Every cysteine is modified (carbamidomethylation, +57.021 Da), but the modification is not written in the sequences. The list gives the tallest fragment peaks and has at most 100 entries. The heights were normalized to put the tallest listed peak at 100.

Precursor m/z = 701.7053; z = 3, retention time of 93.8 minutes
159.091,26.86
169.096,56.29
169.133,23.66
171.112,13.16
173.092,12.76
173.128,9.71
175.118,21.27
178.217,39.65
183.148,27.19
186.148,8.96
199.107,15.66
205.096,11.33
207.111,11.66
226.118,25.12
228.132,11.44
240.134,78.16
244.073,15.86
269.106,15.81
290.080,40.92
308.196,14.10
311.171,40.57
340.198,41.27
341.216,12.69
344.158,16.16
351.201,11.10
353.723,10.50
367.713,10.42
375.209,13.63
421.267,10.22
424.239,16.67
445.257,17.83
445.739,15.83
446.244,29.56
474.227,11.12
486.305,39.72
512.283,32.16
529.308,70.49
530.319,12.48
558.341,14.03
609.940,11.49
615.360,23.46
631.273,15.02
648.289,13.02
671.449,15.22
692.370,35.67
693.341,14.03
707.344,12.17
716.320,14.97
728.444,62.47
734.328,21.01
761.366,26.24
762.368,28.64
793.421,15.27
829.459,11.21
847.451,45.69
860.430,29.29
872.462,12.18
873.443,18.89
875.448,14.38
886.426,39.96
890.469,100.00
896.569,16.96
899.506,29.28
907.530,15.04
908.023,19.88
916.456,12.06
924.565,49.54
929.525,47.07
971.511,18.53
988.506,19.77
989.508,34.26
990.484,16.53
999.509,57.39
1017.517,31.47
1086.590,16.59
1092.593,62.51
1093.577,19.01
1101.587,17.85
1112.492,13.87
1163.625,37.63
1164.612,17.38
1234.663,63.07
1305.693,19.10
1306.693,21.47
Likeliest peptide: ECPPIHIGLPVPTYPQR[Deamidated]K
How sure: 0.80
Assigned peaks: b2 at 290.080; int. PPI at 308.196; int. PPIH at 445.257; y7^2 at 445.739; y4-NH3 at 512.283; y4 at 529.308; int. PPIHI at 558.341; int. PPIHIG at 615.360; y5 at 692.370; b6-H2O at 716.320; b6 at 734.328; y6 at 793.421; y7-H2O at 872.462; y7-NH3 at 873.443; b8-H2O at 886.426; y7 at 890.469; b9-H2O at 999.509; b9 at 1017.517; y9 at 1086.590

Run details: The material is from Homo sapiens. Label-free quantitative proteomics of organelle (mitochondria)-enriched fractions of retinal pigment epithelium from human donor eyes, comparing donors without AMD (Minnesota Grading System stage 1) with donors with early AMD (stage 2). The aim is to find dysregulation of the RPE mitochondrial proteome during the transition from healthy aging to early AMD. Experimental condition: material: retinal pigment epithelium, organelle-enriched fraction; clinical group: early AMD (Minnesota Grading System stage 2). The protease used was trypsin. The experiment used Orbitrap Fusion Lumos as its mass spectrometer.